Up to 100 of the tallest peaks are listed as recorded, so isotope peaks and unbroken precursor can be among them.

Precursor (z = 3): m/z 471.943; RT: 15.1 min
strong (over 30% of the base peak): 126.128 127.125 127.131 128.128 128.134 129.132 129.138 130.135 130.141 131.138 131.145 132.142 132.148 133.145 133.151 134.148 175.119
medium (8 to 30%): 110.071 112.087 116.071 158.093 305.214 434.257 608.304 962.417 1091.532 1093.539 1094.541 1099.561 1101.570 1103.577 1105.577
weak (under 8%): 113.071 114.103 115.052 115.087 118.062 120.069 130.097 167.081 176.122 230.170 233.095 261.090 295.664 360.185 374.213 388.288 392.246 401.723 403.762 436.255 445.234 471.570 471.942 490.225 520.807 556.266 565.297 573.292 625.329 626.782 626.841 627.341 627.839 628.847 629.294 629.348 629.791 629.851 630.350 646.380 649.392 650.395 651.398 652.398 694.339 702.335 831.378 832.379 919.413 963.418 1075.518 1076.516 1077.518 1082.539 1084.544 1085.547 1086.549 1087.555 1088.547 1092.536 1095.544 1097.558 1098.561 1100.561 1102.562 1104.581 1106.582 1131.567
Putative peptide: (tmtpro)-MGDK(tmtpro)AQR (0.99)
Formula: C47[13C]14H106N14[15N]4O17S
Theoretical neutral mass: 1412.8055 Da
Backbone bonds with an ion: 4 of 6
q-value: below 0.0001
From protein: U5 small nuclear ribonucleoprotein 200 kDa helicase (SNRNP200, O75643)
Precursor neutral mass: 1412.807 Da
Peak identities: {"175.119": "y1", "374.213": "y3", "403.762": "y4²⁺", "436.255": "b1", "608.304": "b3", "520.807": "b4²⁺", "158.093": "y1-NH3", "471.942": "prec³⁺", "112.087": "Imm-R-NH3", "305.214": "intact tag", "126.128": "tag reporter", "127.125": "tag reporter", "127.131": "tag reporter", "128.128": "tag reporter", "128.134": "tag reporter", "129.132": "tag reporter", "129.138": "tag reporter", "130.135": "tag reporter", "130.141": "tag reporter", "131.138": "tag reporter", "131.145": "tag reporter", "132.142": "tag reporter", "132.148": "tag reporter", "133.145": "tag reporter", "133.151": "tag reporter", "134.148": "tag reporter", "176.122": "y1 13C"}

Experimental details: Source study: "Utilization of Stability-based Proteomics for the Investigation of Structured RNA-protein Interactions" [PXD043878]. Derived from Homo sapiens. The sample: strain: LNCaP; material: nuclear lysate. Cleaved with trypsin. How were the spectra acquired? On Orbitrap Exploris 480, using HCD.